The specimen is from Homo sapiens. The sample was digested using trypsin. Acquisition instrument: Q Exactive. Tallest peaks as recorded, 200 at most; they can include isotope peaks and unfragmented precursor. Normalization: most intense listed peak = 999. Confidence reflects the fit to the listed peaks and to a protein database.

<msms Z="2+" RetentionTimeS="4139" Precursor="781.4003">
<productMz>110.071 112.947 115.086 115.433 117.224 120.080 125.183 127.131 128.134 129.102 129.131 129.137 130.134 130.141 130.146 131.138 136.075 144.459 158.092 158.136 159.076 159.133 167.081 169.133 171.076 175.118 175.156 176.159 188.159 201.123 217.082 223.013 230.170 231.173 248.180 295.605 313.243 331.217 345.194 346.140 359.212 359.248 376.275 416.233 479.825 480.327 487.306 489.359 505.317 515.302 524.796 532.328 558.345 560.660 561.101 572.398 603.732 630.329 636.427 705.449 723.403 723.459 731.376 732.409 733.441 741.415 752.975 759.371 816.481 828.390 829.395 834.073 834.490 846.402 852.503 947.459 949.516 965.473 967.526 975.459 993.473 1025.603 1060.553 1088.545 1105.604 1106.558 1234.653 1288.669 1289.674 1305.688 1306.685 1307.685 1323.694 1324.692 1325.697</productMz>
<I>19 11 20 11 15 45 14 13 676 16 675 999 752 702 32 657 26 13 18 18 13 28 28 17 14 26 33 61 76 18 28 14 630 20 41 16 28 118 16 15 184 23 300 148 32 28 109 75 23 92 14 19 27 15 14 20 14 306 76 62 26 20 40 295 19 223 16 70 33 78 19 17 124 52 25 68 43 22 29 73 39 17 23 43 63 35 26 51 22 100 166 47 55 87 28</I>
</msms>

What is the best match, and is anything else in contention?
(tmt)-EGVDES(ph)FIK(tmt) [0.99]

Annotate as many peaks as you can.
y_1: 376.275
y_2: 489.359
y_3: 636.427
b_1: 359.212
b_2: 416.233
b_3: 515.302
b_4: 630.329
b_5: 759.371
y_1-NH3: 359.248
y_4-H3PO4: 705.449
y_5-H3PO4: 834.490
y_6-H3PO4: 949.516
y_7-H3PO4 2+: 524.796
y_8-H3PO4: 1105.604
b_6-H3PO4: 828.390
b_7-H3PO4: 975.459
b_8-H3PO4: 1088.545
a_1: 331.217
a_3: 487.306
a_5: 731.376
precursor-H3PO4 2+: 732.409
F immonium: 120.080
tag ion: 230.170
tag reporter: 127.131
tag reporter: 128.134
tag reporter: 129.131
tag reporter: 129.137
tag reporter: 130.134
tag reporter: 130.141
tag reporter: 130.146
tag reporter: 131.138
tag ion isotope: 231.173
b_6-H3PO4 isotope: 829.395

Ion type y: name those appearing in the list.
y1, y2 and y3.

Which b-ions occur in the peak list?
b1, b2, b3, b4 and b5.

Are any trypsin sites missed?
Count: 0.